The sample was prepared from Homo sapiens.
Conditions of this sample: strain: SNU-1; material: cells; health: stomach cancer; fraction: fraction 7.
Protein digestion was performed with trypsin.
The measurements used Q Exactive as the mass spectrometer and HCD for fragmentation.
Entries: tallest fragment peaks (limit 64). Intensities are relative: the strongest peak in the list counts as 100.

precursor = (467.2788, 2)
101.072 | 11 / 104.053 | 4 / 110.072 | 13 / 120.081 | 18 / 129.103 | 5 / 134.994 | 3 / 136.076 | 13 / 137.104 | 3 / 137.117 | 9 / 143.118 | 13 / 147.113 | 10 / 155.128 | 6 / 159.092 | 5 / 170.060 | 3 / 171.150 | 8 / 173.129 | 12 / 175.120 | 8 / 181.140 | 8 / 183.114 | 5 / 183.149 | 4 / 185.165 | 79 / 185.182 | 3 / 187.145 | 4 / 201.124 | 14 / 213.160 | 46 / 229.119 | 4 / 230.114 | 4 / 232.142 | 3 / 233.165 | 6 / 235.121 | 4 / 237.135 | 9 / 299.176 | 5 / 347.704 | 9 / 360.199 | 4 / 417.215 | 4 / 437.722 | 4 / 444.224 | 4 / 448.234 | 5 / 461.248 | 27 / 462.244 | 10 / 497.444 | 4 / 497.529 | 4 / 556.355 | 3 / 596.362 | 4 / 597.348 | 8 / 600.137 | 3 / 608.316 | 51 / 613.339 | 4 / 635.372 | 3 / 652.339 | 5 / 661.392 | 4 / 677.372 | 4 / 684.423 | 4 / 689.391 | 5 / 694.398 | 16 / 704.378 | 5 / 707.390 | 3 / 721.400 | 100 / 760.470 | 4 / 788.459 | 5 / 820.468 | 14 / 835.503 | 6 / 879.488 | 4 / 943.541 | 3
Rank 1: IVIFTQGR (secure)
Error: -1.4 ppm; Explained intensity: 56%; Bond coverage: 7 of 7; Source protein: Adenosine kinase (ADK, P55263); Position in protein: 278-285; Protein's organism: Homo sapiens; Stretches of unproven order: none
Peak annotations: [(101.072, "immonium Q"), (120.081, "immonium F"), (175.120, "y1"), (185.165, "a2"), (213.160, "b2"), (230.114, "int TQ"), (232.142, "y2"), (360.199, "y3"), (444.224, "y4-NH3"), (461.248, "y4"), (556.355, "b5-H2O"), (608.316, "y5"), (704.378, "y6-NH3"), (721.400, "y6"), (820.468, "y7")]